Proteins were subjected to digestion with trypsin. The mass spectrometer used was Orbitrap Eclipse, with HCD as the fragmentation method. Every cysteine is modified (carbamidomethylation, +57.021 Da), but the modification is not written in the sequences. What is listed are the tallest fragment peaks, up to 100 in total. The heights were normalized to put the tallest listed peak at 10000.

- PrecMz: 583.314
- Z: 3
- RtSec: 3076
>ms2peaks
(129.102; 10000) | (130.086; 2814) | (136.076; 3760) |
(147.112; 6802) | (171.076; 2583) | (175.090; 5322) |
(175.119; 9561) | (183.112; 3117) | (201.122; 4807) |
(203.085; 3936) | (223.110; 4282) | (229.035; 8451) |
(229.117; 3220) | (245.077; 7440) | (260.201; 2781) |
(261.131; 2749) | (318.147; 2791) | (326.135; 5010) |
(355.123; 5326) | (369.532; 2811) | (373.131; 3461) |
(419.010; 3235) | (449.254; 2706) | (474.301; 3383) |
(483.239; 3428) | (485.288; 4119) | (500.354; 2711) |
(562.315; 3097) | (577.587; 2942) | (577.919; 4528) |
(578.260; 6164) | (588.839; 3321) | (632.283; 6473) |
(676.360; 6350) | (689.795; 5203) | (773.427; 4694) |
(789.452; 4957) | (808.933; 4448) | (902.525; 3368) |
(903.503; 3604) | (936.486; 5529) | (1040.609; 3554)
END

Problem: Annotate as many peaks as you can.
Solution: 175.12 (y1) | 474.30 (y4) | 676.36 (y6) | 789.45 (y7) | 902.53 (y8) | 588.84 (y10++) | 773.43 (y13++) | 808.93 (y14++) | 203.09 (b2) | 175.09 (a2)

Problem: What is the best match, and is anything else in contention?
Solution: MALQQHHLLSDVTVR
Assignment confidence: 0.99
Other contenders: none found